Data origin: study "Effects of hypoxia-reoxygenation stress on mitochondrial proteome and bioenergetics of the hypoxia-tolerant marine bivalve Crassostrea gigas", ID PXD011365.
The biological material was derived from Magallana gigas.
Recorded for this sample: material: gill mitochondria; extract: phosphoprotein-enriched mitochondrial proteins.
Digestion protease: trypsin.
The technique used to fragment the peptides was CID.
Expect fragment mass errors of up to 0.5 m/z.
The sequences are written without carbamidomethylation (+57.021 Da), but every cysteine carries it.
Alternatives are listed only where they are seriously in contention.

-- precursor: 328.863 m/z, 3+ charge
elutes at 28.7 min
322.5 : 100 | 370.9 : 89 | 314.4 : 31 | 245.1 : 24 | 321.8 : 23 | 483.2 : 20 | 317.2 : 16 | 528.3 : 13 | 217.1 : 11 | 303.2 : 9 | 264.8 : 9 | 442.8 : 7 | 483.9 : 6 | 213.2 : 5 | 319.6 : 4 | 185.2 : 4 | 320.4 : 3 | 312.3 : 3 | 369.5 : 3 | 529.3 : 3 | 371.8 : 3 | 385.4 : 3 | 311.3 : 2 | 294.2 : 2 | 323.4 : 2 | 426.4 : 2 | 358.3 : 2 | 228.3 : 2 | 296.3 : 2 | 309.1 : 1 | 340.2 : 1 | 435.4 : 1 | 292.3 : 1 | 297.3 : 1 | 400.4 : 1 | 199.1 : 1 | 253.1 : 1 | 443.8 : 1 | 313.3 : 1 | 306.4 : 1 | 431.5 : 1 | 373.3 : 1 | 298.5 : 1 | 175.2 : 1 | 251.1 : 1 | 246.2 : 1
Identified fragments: a2 (217.1) | b2 (245.1) | y5(2+) (264.8) | y6(2+) (314.4) | y7(2+) (370.9) | y5 (528.3) | y5 isotope (529.3)
Potential peptides: {"DEIVPVGKK": "95%"}
PTMs: none
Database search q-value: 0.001
Measured neutral mass: 983.567 Da
Residues whose order the peaks leave open: D1-E2, P5-K9